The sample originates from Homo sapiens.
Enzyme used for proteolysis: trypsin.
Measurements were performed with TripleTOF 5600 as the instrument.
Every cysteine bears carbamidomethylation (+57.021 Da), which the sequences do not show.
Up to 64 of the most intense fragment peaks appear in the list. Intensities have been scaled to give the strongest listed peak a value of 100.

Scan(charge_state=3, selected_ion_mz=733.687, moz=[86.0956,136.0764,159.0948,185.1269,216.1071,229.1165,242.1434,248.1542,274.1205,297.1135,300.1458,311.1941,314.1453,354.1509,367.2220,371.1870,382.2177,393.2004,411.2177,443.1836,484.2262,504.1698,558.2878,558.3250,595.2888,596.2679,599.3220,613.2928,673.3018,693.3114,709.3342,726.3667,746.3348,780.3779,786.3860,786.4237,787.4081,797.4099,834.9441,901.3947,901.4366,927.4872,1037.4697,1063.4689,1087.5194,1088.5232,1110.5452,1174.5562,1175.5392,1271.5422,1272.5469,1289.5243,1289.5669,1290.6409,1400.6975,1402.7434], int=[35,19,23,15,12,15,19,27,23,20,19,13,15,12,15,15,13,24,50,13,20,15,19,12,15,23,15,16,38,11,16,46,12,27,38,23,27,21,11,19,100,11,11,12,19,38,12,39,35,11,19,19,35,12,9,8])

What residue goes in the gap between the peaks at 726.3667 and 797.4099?
The step is 71.0432; alanine (A) has residue mass 71.0371 and matches it.

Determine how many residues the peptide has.
19 residues in total.

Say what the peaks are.
ion	m/z
y7	901.4366
y3	411.2177
b7	726.3667
y9	1174.5562
y10	1289.5669
L/I immonium	86.0956
b8-NH3	780.3779
internal SW	274.1205
b6-NH3	596.2679
b8	797.4099
b3-NH3	297.1135
y8	1087.5194
Y immonium	136.0764
y4	558.2878
y10-NH3	1272.5469
b6	613.2928
internal DSWD	504.1698
internal LA	185.1269
b6-H2O	595.2888
internal LD	229.1165
b3	314.1453
b4	443.1836
y11-NH3^2	693.3114
y10-H2O	1271.5422

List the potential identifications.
{"ANQELGLALDSWDLDFYTK": "99%"}

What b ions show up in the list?
b3, b4, b6, b7 and b8.